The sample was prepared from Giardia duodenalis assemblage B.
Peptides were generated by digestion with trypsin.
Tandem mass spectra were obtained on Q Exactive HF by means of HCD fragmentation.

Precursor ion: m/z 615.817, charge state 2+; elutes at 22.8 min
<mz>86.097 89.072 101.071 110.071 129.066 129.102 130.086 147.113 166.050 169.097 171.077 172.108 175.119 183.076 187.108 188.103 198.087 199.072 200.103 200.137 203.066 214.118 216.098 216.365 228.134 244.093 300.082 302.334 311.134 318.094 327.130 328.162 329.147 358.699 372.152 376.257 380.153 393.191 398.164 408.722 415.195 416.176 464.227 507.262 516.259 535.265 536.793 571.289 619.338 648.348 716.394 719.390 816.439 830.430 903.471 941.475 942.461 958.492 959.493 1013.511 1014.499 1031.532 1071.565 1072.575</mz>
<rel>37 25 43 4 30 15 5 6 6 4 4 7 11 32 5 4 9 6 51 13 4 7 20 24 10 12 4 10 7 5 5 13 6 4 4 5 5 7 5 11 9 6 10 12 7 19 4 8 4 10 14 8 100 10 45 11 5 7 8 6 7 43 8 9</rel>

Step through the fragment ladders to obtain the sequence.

For the precursor at m/z 615.817 in charge state 2+, the neutral mass is 1229.619 Da.

Reading the y ions from the C-terminus, with water plus a proton (19.018) as the start:
y1 175.119: +156.101 = R
y3 393.191: +218.072 = a gap that fits A + M(+15.99), or M + S (order open)
y4 464.227: +71.036 = A
y5 535.265: +71.038 = A
y6 648.348: +113.083 = L/I
y7 719.390: +71.042 = A
y8 816.439: +97.049 = P
y9 903.471: +87.032 = S
y10 1031.532: +128.061 = Q
From the last y ion up to MH+: 199.09 = a gap that fits A + Q (order open)

The b ions, taken from the N-terminus, build up from a proton (1.007):
b2 200.103: +199.096 = a gap that fits A + Q (order open)
b3 328.162: +128.059 = Q
b4 415.195: +87.033 = S

From these steps alone: [gap 199.096]QSPALAA[gap 218.072]R. Any L could be I.

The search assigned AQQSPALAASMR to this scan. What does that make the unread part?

AQ accounts for the 199.096 gap (calc. 199.096).
SM accounts for the 218.072 gap (calc. 218.073).
Whole peptide: calculated 1229.619 Da, measured 1229.619.

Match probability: 99%
Labelled peaks:
Imm-L/I 86.10
Imm-Q 101.07
internal PA 169.10
a2 172.11
y1 175.12
b2-NH3 183.08
internal QS-CO 188.10
internal QS-H2O 198.09
b2 200.10
internal QS 216.10
b3-NH3 311.13
b3 328.16
y3 393.19
b4-NH3 398.16
y8 2+ 408.72
b4 415.20
y4 464.23
y10-H2O 2+ 507.26
y5 535.27
y11-H2O 2+ 571.29
y6 648.35
y7 719.39
y8 816.44
y9 903.47
y10-H2O 1013.51
y10-NH3 1014.50
y10 1031.53